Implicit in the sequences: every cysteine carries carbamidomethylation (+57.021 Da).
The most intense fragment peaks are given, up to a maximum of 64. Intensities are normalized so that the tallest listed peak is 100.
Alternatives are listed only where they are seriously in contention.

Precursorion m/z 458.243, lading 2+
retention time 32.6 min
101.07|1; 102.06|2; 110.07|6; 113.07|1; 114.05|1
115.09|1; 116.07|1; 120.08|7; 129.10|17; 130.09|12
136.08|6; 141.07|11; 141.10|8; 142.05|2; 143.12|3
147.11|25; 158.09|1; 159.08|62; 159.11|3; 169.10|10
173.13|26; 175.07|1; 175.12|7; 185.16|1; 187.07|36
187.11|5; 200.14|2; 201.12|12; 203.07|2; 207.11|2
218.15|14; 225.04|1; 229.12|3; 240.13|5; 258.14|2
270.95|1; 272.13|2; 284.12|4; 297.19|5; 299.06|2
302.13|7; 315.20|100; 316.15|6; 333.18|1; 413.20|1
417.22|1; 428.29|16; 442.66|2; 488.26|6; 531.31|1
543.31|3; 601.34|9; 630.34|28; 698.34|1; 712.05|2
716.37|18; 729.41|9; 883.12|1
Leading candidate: DAVSDIPAK, probability 99%
Modifications: none | Monoisotopic mass: 914.4709 Da | Intensity explained: 75% | Backbone bonds with an ion: 7 of 8 | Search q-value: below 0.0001 | Source protein: Probable endolytic peptidoglycan transglycosylase RlpA (rlpA, A0AA87NSI9) | Residues: 162-170 | Precursor neutral mass: 914.471 Da | Order not fixed by the main ion series: D1-A2
Assignments: y1-H2O (129.10) | y1-NH3 (130.09) | int PA-CO (141.10) | y1 (147.11) | a2 (159.08) | int VS-CO (159.11) | int PA (169.10) | int SD-CO (175.07) | b2 (187.07) | int VS (187.11) | y2-H2O (200.14) | y2-NH3 (201.12) | int SD (203.07) | y2 (218.15) | int DI (229.12) | a3 (258.14) | int VSD-H2O (284.12) | y3-H2O (297.19) | int VSD (302.13) | y3 (315.20) | int SDI (316.15) | int SDIP (413.20) | y4 (428.29) | y5 (543.31) | y6 (630.34) | b7 (698.34) | y7 (729.41)

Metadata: The sample: material: cell pellet. Digestion protease: trypsin. Run on Q Exactive.